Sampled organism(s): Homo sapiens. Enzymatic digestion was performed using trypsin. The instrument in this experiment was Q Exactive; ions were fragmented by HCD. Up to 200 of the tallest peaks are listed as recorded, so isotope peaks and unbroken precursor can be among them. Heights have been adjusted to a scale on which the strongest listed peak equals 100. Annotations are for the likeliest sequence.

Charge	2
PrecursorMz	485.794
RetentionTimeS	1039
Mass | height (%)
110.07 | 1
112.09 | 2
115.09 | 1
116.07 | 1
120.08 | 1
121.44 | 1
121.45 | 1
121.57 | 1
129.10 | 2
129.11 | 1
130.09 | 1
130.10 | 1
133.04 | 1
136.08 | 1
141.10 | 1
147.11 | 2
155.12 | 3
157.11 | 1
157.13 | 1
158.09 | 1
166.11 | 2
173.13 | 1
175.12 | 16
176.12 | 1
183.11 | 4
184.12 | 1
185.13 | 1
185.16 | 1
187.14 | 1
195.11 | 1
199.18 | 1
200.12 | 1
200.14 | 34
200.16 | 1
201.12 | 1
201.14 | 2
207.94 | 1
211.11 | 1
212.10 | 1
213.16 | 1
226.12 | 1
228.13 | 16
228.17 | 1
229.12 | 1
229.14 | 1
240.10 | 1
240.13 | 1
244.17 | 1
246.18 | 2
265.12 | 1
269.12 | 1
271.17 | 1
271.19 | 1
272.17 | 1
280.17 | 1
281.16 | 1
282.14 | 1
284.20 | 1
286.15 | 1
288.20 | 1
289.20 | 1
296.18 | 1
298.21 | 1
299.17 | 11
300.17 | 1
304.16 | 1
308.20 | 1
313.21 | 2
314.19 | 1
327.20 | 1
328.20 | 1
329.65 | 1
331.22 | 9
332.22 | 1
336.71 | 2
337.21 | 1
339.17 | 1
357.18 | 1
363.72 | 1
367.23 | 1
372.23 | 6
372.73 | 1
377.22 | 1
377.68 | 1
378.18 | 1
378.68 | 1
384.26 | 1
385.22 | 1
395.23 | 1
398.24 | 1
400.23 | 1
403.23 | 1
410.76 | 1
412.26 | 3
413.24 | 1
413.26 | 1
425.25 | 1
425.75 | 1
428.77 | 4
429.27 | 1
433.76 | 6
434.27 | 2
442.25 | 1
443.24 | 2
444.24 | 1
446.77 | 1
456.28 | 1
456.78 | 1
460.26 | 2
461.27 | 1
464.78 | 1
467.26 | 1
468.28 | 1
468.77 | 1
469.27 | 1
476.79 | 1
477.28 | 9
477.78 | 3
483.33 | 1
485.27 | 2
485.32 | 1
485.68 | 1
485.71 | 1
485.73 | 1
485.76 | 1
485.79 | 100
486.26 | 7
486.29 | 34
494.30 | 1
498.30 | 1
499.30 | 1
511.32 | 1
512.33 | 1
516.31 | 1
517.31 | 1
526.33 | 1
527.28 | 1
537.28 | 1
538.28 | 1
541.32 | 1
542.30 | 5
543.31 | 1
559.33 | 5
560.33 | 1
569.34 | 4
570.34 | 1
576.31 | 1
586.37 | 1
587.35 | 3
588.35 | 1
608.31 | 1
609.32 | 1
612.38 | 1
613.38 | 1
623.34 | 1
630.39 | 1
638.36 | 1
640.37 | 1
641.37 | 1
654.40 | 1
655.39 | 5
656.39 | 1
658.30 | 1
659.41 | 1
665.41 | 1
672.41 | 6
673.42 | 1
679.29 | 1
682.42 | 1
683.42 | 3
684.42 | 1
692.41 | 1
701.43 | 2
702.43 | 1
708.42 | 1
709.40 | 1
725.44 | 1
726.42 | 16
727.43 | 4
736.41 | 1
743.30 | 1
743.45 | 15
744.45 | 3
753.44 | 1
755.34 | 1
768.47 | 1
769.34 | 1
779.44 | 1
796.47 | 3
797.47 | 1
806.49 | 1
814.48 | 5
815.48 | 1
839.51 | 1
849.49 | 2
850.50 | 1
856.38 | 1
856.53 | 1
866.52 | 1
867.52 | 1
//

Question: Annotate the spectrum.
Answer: 175.12 = y1 +R | 331.22 = y2 +R | 460.26 = y3 +E | 559.33 = y4 +V | 280.17 = y4^2 | 672.41 = y5 +I | 336.71 = y5^2 | 743.45 = y6 +A | 372.23 = y6^2 | 856.53 = y7 +I | 428.77 = y7^2 | 228.13 = b2 +NI | 299.17 = b3 +A | 412.26 = b4 +I | 511.32 = b5 +V | 640.37 = b6 +E | 796.47 = b7 +R | 157.11 = y1-H2O | 158.09 = y1-NH3 | 313.21 = y2-H2O | 314.19 = y2-NH3 | 442.25 = y3-H2O | 443.24 = y3-NH3 | 541.32 = y4-H2O | 542.30 = y4-NH3 | 654.40 = y5-H2O | 655.39 = y5-NH3 | 328.20 = y5-NH3^2 | 725.44 = y6-H2O | 726.42 = y6-NH3 | 363.72 = y6-NH3^2 | 839.51 = y7-NH3 | 211.11 = b2-NH3 | 281.16 = b3-H2O | 282.14 = b3-NH3 | 395.23 = b4-NH3 | 494.30 = b5-NH3 | 623.34 = b6-NH3 | 779.44 = b7-NH3 | 200.14 = a2 | 271.17 = a3 | 384.26 = a4 | 483.33 = a5 | 768.47 = a7 | 476.79 = precursor-H2O^2 | 477.28 = precursor-NH3^2 | 485.79 = precursor^2 | 157.13 = internal IA-CO | 185.13 = internal IA | 185.16 = internal IV-CO | 201.12 = internal VE-CO | 213.16 = internal IV | 229.12 = internal VE | 284.20 = internal AIV | 286.15 = internal ER | 298.21 = internal IAI | 385.22 = internal VER | 413.24 = internal AIVE | 498.30 = internal IVER | 112.09 = immonium R-NH3 | 129.11 = immonium R | 176.12 = y1 iso1 | 201.14 = a2 iso1 | 229.14 = b2 iso1 | 300.17 = b3 iso1 | 332.22 = y2 iso1 | 337.21 = y5^2 iso1 | 372.73 = y6^2 iso1 | 413.26 = b4 iso1 | 429.27 = y7^2 iso1 | 444.24 = y3-NH3 iso1 | 461.27 = y3 iso1 | 477.78 = precursor-NH3^2 iso1 | 486.29 = precursor^2 iso1 | 512.33 = b5 iso1 | 543.31 = y4-NH3 iso1 | 560.33 = y4 iso1 | 641.37 = b6 iso1 | 656.39 = y5-NH3 iso1 | 673.42 = y5 iso1 | 727.43 = y6-NH3 iso1 | 744.45 = y6 iso1 | 797.47 = b7 iso1

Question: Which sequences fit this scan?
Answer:
  NIAIVERR [0.99]

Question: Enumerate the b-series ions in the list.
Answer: b2, b3, b4, b5, b6 and b7.

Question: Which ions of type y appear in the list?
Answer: y1, y2, y3, y4, y5, y6 and y7.